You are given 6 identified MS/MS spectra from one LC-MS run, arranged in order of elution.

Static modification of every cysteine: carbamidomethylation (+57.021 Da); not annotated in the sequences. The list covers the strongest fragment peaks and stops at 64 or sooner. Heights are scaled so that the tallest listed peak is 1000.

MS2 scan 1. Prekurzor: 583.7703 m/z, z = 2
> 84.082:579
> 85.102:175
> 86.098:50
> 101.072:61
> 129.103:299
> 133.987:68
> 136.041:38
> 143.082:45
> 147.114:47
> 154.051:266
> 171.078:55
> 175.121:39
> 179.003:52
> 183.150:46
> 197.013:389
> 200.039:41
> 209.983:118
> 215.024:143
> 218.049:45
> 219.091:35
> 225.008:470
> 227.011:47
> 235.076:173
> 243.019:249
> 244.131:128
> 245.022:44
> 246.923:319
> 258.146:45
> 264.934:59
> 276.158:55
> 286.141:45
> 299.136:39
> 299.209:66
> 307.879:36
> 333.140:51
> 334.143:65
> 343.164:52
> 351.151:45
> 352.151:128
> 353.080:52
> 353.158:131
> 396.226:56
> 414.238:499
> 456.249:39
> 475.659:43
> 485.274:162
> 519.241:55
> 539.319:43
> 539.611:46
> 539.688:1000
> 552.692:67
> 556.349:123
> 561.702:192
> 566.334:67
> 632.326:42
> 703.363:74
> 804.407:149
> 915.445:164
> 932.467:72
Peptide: SM[Oxidation]QTALQDEK, high, 90%
Interpreted peaks:
imm(K-NH3): 84.082
imm(L/I): 86.098
imm(Q): 101.072
y1-H2O+: 129.103
y1+: 147.114
b2-CH4SO+: 171.078
b2+: 235.076
y2-H2O+: 258.146
y2+: 276.158
b3-CH4SO+: 299.136
y4+: 519.241
y5+: 632.326
y6+: 703.363
y7+: 804.407
y8-NH3+: 915.445
y8+: 932.467

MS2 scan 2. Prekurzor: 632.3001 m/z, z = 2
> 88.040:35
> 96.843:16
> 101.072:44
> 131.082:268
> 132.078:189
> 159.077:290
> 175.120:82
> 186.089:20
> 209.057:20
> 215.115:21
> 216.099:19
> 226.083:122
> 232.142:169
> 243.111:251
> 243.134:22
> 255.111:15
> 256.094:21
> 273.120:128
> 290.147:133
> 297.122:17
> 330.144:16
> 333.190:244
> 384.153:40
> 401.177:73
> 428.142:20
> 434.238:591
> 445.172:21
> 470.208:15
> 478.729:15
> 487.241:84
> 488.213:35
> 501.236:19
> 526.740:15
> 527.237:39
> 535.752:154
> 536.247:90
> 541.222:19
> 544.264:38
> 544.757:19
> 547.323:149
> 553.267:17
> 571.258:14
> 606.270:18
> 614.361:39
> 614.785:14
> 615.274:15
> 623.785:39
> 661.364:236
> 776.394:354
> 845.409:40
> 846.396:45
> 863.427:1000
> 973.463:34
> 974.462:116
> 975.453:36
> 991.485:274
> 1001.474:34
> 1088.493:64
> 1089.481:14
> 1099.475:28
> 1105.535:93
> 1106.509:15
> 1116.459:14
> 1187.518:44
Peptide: SANQSDNITTGR, very high, 99%
Interpreted peaks:
imm(D): 88.040
imm(Q): 101.072
a2+: 131.082
b2+: 159.077
y1+: 175.120
internal AN: 186.089
y2-NH3+: 215.115
internal QS: 216.099
y2+: 232.142
internal NQ: 243.111
b3-H2O+: 255.111
b3-NH3+: 256.094
b3+: 273.120
internal NQS: 330.144
y3+: 333.190
b4-NH3+: 384.153
b4+: 401.177
y4+: 434.238
internal NQSD: 445.172
y9-H2O++: 487.241
b5+: 488.213
y10-H2O++: 544.264
y10-NH3++: 544.757
y5+: 547.323
y10++: 553.267
precursor-NH3++: 623.785
y6+: 661.364
y7+: 776.394
y8-H2O+: 845.409
y8-NH3+: 846.396
y8+: 863.427
y9-NH3+: 974.462
y9+: 991.485
y10-NH3+: 1088.493
b11+: 1089.481
y10+: 1105.535

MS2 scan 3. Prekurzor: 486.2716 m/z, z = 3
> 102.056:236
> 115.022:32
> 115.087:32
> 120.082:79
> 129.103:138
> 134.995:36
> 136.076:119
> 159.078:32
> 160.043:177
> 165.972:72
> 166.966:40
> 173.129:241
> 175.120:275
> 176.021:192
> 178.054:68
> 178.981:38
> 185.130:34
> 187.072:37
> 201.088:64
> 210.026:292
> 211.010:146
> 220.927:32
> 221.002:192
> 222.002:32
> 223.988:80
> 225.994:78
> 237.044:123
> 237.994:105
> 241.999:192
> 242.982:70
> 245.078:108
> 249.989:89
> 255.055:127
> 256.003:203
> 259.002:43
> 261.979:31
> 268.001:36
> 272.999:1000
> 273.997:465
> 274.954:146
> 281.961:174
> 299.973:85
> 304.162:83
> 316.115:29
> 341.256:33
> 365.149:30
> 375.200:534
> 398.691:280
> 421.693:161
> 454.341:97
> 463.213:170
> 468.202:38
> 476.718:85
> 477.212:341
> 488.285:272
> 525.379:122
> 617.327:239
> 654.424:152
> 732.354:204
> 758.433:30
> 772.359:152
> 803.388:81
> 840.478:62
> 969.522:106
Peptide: KVLLAEADELAER, very high, 99%
Interpreted peaks:
imm(E): 102.056
y1+: 175.120
y2+: 304.162
internal EAD: 316.115
b3+: 341.256
y3+: 375.200
b4+: 454.341
y4+: 488.285
b5+: 525.379
y5+: 617.327
b6+: 654.424
y6+: 732.354
y7+: 803.388
b8+: 840.478
b9+: 969.522

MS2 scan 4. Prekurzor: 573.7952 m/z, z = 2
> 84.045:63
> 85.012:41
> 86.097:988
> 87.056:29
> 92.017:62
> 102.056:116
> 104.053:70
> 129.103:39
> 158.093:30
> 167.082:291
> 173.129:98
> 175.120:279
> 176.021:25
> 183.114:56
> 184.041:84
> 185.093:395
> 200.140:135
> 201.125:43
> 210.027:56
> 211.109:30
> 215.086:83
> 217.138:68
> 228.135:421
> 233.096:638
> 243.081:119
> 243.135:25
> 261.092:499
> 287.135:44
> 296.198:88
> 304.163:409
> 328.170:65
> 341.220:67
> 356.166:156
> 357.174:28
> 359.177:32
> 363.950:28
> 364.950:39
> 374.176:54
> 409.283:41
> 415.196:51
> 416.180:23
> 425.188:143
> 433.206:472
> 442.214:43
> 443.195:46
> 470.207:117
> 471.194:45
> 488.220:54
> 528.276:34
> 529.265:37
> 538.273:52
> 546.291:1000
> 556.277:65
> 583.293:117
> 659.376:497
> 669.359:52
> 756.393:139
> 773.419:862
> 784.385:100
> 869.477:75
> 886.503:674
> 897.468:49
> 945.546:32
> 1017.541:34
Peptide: EMLNILEER, very high, 99%
Interpreted peaks:
imm(E-H2O): 84.045
imm(L/I): 86.097
imm(N): 87.056
a1+: 102.056
imm(M): 104.053
y1-NH3+: 158.093
y1+: 175.120
internal LN-CO: 200.140
internal LN: 228.135
a2+: 233.096
b2-H2O+: 243.081
internal LE: 243.135
b2+: 261.092
y2-NH3+: 287.135
y2+: 304.163
internal LNI: 341.220
b3-H2O+: 356.166
internal MLN: 359.177
b3+: 374.176
y3-H2O+: 415.196
y3-NH3+: 416.180
y3+: 433.206
b4-H2O+: 470.207
b4-NH3+: 471.194
b4+: 488.220
y4-H2O+: 528.276
y4-NH3+: 529.265
y4+: 546.291
b5-H2O+: 583.293
y5+: 659.376
y6-NH3+: 756.393
y6+: 773.419
y7-NH3+: 869.477
y7+: 886.503
y8+: 1017.541

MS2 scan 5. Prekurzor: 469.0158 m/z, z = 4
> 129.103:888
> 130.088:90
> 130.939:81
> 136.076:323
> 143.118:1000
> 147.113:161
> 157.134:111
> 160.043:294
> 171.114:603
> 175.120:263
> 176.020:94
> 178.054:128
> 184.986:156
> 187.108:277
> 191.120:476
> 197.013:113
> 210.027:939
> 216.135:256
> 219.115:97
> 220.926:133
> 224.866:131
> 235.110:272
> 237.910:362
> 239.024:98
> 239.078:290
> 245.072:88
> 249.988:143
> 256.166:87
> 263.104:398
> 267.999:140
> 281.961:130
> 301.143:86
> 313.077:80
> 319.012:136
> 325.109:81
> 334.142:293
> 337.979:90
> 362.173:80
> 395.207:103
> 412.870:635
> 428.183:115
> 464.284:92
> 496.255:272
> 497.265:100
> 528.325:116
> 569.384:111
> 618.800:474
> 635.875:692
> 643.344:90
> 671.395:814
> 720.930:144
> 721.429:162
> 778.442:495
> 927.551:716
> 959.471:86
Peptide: VAFDVAGASKPAIEKIEK, high, 90%
Interpreted peaks:
y1-H2O+: 129.103
y1-NH3+: 130.088
a2+: 143.118
y1+: 147.113
b2+: 171.114
y5+++: 216.135
internal AFD: 334.142
internal FDV: 362.173
y8++: 464.284
y9++: 528.325
y12++: 635.875
y13++: 671.395
y14++: 720.930
y14++ M+1: 721.429
y15++: 778.442
y8+: 927.551

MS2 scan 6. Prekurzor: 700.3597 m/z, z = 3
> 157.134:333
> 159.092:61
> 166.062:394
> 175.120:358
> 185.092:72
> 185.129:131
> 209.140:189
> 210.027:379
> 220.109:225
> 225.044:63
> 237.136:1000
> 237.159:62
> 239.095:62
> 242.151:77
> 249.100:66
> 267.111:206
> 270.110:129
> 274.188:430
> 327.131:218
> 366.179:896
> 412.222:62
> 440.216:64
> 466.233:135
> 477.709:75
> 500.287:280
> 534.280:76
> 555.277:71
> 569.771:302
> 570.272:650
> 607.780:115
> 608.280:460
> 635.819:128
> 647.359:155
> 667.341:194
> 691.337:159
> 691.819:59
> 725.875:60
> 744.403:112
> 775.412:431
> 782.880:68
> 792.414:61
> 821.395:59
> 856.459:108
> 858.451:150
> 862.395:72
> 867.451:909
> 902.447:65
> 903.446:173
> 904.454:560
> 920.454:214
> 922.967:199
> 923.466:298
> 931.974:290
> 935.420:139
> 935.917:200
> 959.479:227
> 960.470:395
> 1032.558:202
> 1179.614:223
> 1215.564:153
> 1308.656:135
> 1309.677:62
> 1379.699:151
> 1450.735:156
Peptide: VHEPSVAAEFKEQFPEVR, very high, 99%
Interpreted peaks:
y1+: 175.120
internal PS: 185.092
a2+: 209.140
b2+: 237.136
internal VAA: 242.151
internal HE-H2O: 249.100
internal HE: 267.111
y2+: 274.188
b3+: 366.179
y4+: 500.287
internal PSVAAE: 555.277
y5+: 647.359
y17+++: 667.341
y12++: 725.875
y6+: 775.412
y15-H2O++: 858.451
y15++: 867.451
b9-H2O+: 902.447
y7+: 904.454
b9+: 920.454
y16-H2O++: 922.967
y16-NH3++: 923.466
y16++: 931.974
y8+: 1032.558
y9+: 1179.614
y10+: 1308.656
y11+: 1379.699
y12+: 1450.735

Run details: Digestion was done with trypsin. The experiment used Q Exactive as its mass spectrometer.